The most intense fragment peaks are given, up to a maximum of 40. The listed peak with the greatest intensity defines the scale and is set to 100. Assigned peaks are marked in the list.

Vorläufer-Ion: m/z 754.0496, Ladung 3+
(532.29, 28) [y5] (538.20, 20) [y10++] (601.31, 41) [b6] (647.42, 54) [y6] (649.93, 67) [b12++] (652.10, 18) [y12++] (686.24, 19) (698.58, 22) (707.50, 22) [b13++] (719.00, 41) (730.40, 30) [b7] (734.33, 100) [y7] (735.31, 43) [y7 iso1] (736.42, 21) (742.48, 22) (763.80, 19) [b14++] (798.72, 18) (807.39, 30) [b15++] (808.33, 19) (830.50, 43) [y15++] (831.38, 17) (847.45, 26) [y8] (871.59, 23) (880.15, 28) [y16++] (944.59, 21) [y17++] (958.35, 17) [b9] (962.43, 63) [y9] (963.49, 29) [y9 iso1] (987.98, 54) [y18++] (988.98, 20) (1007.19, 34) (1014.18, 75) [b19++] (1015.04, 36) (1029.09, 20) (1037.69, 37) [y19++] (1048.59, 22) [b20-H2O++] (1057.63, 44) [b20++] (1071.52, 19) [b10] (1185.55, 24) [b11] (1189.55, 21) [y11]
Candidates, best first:
1. SVVSEVENNLNLDLSDGQLSK, 99%
Chemical formula: C94H158N26O38; Mass error: +1.7 ppm; Explained intensity: 76%; Neutral mass: 2259.127 Da; Residues the ladder does not order: S1-V2, G17-L19

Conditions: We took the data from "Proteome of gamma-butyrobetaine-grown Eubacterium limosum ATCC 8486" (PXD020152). Source species: Eubacterium limosum. Digestion of the proteins employed trypsin. Instrument for these spectra: Orbitrap Fusion. Low-resolution MS/MS; allow 0.5 m/z on fragment masses.